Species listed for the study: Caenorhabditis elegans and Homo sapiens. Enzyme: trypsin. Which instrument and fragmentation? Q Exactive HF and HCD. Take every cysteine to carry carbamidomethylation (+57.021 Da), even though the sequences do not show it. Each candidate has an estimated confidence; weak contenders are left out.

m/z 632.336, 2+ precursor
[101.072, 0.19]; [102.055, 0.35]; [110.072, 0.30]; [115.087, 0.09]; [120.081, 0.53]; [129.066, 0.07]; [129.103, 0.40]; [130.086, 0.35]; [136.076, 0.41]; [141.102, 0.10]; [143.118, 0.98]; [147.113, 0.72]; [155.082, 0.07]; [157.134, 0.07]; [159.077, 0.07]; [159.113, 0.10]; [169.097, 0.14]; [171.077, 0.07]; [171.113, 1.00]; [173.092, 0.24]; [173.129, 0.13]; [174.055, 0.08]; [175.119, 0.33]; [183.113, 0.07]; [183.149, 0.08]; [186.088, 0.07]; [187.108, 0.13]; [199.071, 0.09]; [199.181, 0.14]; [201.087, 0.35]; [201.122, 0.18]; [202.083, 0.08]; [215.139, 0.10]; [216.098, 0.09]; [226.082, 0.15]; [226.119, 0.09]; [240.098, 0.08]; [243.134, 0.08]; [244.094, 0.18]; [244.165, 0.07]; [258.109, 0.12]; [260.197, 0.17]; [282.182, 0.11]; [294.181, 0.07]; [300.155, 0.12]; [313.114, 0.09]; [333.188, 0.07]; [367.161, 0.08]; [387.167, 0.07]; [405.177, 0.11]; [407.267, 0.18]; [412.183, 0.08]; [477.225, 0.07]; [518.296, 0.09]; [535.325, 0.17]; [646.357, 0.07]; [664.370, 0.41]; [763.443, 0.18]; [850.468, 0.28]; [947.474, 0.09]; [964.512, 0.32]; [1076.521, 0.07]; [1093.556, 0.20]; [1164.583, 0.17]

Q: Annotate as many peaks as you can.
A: Imm-Q at 101.072; Imm-E at 102.055; Imm-F at 120.081; y1-18 at 129.103; y1-17 at 130.086; a2 at 143.118; y1 at 147.113; int(SV-28) at 159.113; int(SV-18) at 169.097; b2 at 171.113; int(AE-28) at 173.092; int(SV) at 187.108; int(AE) at 201.087; int(NS) at 202.083; int(EN-28) at 216.098; int(EN-18) at 226.082; int(EQ-18) at 240.098; int(EN) at 244.094; int(EQ) at 258.109; y2 at 260.197; b3 at 300.155; int(EQF-18) at 387.167; int(EQF) at 405.177; y3 at 407.267; y4-17 at 518.296; y4 at 535.325; y5-18 at 646.357; y5 at 664.370; y6 at 763.443; y7 at 850.468; y8 at 964.512; y9-17 at 1076.521; y9 at 1093.556; y10 at 1164.583

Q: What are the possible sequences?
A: VAENSVEQFIK, probability 0.99

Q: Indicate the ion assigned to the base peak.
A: m/z 171.113 is due to b2, that is, the first 2 residues (VA), charge 1+.

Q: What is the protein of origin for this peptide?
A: Eukaryotic peptide chain release factor subunit 1 (erfa-1, O16520, Caenorhabditis elegans), residues 213 to 223.

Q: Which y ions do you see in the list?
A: y1, y2, y3, y4, y5, y6, y7, y8, y9 and y10.